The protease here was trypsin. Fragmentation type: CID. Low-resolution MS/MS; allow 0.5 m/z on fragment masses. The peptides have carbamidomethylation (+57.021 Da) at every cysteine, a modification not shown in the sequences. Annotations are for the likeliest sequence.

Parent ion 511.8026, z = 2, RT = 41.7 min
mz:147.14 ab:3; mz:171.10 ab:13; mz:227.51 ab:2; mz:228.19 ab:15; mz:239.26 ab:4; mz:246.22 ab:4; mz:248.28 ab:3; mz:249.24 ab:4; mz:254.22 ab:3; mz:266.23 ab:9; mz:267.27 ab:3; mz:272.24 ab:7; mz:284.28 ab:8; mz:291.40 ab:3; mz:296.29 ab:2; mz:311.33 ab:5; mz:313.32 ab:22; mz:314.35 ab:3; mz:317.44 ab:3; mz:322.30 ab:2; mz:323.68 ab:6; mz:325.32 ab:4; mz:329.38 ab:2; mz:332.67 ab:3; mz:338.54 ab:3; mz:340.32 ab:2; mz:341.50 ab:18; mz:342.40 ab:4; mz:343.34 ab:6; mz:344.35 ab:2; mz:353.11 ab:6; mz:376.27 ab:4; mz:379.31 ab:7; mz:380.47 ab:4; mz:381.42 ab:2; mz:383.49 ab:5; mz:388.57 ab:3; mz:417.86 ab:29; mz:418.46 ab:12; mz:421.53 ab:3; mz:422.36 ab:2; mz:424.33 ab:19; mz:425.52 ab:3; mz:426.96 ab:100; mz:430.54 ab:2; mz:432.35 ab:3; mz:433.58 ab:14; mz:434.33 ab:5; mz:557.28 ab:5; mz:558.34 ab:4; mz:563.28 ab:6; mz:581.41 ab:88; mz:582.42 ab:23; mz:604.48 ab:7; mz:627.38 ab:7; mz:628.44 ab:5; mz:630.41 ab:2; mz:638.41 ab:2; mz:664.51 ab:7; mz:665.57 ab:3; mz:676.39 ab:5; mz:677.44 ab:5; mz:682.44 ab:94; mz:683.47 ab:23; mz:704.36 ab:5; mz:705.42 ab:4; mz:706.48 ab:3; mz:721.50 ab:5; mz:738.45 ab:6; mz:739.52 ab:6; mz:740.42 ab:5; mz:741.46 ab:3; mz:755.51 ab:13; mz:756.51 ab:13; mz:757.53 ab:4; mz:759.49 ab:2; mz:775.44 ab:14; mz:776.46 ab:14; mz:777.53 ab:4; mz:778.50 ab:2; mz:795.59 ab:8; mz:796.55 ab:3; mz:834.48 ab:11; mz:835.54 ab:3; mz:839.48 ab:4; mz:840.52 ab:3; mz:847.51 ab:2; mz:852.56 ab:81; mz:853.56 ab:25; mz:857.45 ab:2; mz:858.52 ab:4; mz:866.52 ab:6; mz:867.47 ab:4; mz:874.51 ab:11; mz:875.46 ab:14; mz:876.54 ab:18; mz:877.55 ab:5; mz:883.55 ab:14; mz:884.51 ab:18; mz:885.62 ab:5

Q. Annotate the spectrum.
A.
147.14 → y1
171.10 → b2
228.19 → b3
266.23 → y2-H2O
284.28 → y2
313.32 → a4
417.86 → y8-H2O++
424.33 → b5-H2O
425.52 → b5-H2O iso1
426.96 → y8++
581.41 → y5
582.42 → y5 iso1
682.44 → y6
683.47 → y6 iso1
721.50 → b8-H2O
795.59 → y7
796.55 → y7 iso1
834.48 → y8-H2O
852.56 → y8
853.56 → y8 iso1
858.52 → b9-H2O
876.54 → b9
877.55 → b9 iso1

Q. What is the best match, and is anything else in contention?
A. AVGLTPTVHK
Confidence: very strong, 99%
Could also be: none

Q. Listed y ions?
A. y1, y2, y5, y6, y7 and y8.

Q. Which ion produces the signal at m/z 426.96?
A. The ion y8++ accounts for m/z 426.96: the last 8 residues (GLTPTVHK), charge 2+.

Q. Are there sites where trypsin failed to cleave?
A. No missed cleavages.

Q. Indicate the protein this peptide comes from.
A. RNA methyltransferase (AZI87_02675, A0A161PSD7, Bdellovibrio bacteriovorus), residues 179 to 188; the same sequence is also encoded elsewhere (other genes: 2).